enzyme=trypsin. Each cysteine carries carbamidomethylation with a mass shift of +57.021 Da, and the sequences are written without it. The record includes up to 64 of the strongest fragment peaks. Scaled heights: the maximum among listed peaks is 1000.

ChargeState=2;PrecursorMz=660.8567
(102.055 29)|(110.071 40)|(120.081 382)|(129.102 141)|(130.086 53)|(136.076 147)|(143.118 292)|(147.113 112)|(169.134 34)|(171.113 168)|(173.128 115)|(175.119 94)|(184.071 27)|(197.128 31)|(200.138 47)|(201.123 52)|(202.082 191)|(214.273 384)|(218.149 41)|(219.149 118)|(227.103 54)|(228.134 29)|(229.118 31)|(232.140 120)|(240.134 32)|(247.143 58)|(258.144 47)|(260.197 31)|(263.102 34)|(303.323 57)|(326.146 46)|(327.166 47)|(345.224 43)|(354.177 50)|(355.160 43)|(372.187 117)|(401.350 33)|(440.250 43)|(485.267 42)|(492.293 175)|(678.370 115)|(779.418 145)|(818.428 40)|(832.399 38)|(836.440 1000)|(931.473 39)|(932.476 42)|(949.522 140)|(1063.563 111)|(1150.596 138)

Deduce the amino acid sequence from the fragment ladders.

Precursor: m/z 660.8567; charge: 2+; neutral mass: 1319.699 Da.

We read the y series from the C-terminus, starting from water plus a proton (19.018):
y1 175.119: +156.101 = R
y2 232.140: +57.021 = G
y3 345.224: +113.084 = L/I
y4 492.293: +147.069 = F
y5 678.370: +186.077 = W
y6 779.418: +101.048 = T
y7 836.440: +57.022 = G
y8 949.522: +113.082 = L/I
y9 1063.563: +114.041 = N
y10 1150.596: +87.033 = S
Remaining mass between the last y ion and MH+: 170.11 = tentatively A + V, or G + L/I, order unknown

b ladder, read from the N-terminal end, beginning with a proton (1.007):
b2 171.113: +170.106 = tentatively A + V, or G + L/I, order unknown
b3 258.144: +87.031 = S
b4 372.187: +114.043 = N
b5 485.267: +113.080 = L/I

From these steps alone: {170.106}SNLGTWFLGR. L is written for L/I.

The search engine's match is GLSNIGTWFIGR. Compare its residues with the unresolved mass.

170.106 = GL (calculated 170.106)
The peptide's calculated mass is 1319.699 Da.

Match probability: 99%
Peaks accounted for:
y1	175.12
y2	232.14
y3	345.22
y4	492.29
y5	678.37
y6	779.42
y7	836.44
y8	949.52
y9	1063.56
y10	1150.60
b2	171.11
b3	258.14
b4	372.19
b5	485.27
y7-H2O	818.43
b3-H2O	240.13
b4-H2O	354.18
b4-NH3	355.16
a2	143.12
LS-CO internal	173.13
SN-H2O internal	184.07
NI-CO internal	200.14
LS internal	201.12
SN internal	202.08
NI internal	228.13
F immonium	120.08